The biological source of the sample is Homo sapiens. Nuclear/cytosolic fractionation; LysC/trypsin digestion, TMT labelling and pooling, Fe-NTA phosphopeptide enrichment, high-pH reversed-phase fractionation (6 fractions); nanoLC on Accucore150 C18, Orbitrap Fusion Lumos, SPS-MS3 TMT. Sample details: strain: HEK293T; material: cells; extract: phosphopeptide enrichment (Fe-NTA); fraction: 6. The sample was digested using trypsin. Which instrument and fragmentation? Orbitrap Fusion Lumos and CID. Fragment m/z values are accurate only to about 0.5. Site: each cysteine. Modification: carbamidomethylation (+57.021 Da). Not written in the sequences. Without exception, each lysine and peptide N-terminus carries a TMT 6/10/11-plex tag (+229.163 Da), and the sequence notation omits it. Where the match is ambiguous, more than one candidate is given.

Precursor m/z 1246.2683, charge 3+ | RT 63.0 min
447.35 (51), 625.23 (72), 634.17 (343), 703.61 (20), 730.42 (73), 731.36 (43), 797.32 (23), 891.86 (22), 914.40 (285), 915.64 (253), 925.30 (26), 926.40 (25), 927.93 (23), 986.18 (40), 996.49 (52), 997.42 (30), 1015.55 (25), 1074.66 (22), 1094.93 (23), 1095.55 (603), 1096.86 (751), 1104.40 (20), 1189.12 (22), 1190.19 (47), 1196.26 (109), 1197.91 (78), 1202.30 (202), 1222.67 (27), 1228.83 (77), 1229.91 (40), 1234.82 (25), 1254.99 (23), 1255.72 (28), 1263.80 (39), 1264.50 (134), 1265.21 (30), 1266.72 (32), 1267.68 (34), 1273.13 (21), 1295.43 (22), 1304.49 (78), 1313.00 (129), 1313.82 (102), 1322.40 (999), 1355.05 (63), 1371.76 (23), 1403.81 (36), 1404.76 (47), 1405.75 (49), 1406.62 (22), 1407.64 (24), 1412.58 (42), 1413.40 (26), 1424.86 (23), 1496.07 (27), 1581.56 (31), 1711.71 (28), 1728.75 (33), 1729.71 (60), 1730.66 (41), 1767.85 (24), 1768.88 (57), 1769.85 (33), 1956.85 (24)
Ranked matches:
* AYLGYQAVPSGSSGSLSTSSSSS(+79.97)PPGTPSPADAK | 50%
* AYLGYQAVPSGSSGSLSTSSSS(+79.97)SPPGTPSPADAK | 10%
* AYLGYQAVPSGSSGSLSTSS(+79.97)SSSPPGTPSPADAK | 5%
* AYLGYQAVPSGSSGSLSTSSS(+79.97)SSPPGTPSPADAK | 5%
* another sequence or form | 30%
Ion assignments (top candidate):
447.35 51 y2
625.23 72 ?
634.17 343 y11^2 or b4
703.61 20 ?
730.42 73 y5
731.36 43 y5 M+1
797.32 23 b5
891.86 22 ?
914.40 285 y7
915.64 253 ?
925.30 26 ?
926.40 25 ?
927.93 23 b17^2
986.18 40 ?
996.49 52 b7
997.42 30 ?
1015.55 25 y8
1074.66 22 ?
1094.93 23 ?
1095.55 603 b8
1096.86 751 ?
1104.40 20 ?
1189.12 22 ?
1190.19 47 ?
1196.26 109 ?
1197.91 78 ?
1202.30 202 ?
1222.67 27 ?
1228.83 77 ?
1229.91 40 ?
1234.82 25 ?
1254.99 23 ?
1255.72 28 ?
1263.80 39 ?
1264.50 134 y25-17^2 or y25-18^2
1265.21 30 ?
1266.72 32 y11
1267.68 34 ?
1273.13 21 ?
1295.43 22 ?
1304.49 78 ?
1313.00 129 ?
1313.82 102 ?
1322.40 999 y27-98^2
1355.05 63 ?
1371.76 23 ?
1403.81 36 ?
1404.76 47 ?
1405.75 49 b12-18
1406.62 22 ?
1407.64 24 ?
1412.58 42 ?
1413.40 26 ?
1424.86 23 ?
1496.07 27 ?
1581.56 31 ?
1711.71 28 ?
1728.75 33 ?
1729.71 60 ?
1730.66 41 ?
1767.85 24 b16
1768.88 57 ?
1769.85 33 ?
1956.85 24 ?